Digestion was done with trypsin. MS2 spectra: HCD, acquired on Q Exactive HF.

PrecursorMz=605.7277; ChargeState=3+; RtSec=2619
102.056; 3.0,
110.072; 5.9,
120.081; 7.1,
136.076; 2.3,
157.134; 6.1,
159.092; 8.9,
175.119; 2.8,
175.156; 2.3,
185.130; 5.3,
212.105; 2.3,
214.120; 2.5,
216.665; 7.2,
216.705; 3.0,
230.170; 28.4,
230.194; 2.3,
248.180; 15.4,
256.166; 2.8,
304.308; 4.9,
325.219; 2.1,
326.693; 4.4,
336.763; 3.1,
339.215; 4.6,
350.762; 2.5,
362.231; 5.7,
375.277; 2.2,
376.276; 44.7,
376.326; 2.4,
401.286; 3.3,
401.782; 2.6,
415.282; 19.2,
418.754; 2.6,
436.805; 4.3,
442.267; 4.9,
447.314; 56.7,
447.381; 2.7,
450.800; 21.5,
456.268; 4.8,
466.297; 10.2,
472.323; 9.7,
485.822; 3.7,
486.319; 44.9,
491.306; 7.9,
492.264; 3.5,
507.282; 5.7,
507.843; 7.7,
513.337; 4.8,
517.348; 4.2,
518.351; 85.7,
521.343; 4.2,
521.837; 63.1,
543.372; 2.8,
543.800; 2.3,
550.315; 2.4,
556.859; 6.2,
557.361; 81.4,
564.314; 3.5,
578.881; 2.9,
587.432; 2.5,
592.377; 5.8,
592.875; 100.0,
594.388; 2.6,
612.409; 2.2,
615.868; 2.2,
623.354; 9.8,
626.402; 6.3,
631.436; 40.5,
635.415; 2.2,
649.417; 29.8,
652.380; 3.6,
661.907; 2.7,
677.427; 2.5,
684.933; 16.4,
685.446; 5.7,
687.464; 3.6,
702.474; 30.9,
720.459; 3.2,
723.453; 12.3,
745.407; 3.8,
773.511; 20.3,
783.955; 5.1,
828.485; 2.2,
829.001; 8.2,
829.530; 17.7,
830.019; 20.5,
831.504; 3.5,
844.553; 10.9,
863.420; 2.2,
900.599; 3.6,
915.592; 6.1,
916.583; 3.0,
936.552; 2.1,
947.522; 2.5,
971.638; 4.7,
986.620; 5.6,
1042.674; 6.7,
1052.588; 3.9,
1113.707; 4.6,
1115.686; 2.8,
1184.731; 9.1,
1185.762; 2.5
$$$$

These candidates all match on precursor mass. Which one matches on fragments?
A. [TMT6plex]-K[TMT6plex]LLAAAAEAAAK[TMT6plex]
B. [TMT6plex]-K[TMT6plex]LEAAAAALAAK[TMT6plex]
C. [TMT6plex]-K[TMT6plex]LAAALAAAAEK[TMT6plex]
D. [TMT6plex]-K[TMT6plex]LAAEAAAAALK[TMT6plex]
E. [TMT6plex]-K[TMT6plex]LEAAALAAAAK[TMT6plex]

B, that is, [TMT6plex]-K[TMT6plex]LEAAAAALAAK[TMT6plex]. Count the b and y ions that match: 8 for A, 25 for B, 4 for C, 16 for D and 19 for E.

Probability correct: 99%
Peak annotations: 102.056 Imm-E | 157.134 internal AL-CO | 185.130 internal AL | 214.120 internal AAA | 230.170 intact tag | 256.166 internal AAL | 350.762 b2²⁺ | 376.276 y1 | 415.282 b3²⁺ | 447.314 y2 | 450.800 b4²⁺ | 486.319 b5²⁺ | 518.351 y3 | 521.837 b6²⁺ | 557.361 b7²⁺ | 587.432 b1 | 592.875 b8²⁺ | 631.436 y4 | 649.417 b9²⁺ | 684.933 b10²⁺ | 685.446 y5-NH3 | 702.474 y5 | 720.459 b11²⁺ | 773.511 y6 | 844.553 y7 | 900.599 b4 | 915.592 y8 | 971.638 b5 | 986.620 y9 | 1042.674 b6 | 1113.707 b7 | 1184.731 b8